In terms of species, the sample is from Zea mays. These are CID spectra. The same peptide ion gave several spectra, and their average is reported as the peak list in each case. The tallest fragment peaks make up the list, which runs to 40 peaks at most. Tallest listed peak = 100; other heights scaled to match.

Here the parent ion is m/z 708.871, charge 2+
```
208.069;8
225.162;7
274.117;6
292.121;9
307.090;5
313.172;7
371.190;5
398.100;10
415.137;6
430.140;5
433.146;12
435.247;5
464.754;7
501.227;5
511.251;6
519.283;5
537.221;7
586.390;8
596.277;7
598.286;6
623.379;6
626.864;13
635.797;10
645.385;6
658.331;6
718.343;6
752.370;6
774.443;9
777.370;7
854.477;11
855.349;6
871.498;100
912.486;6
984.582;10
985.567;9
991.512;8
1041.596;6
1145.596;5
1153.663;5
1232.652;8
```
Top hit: NASC[+57.0215]LPGMVLNLK
Confidence: 90%
Alternatives: none close
Elemental formula: C60H105N17O18S2; Explained intensity: 43%; Bond coverage: 4 of 12
Matched peaks: {"C[+57.0215]L internal": 274.12, "b4-H2O": 415.14, "b4": 433.15, "y5": 586.39, "y7": 774.44, "y8-NH3": 854.48, "y8": 871.50, "y9": 984.58}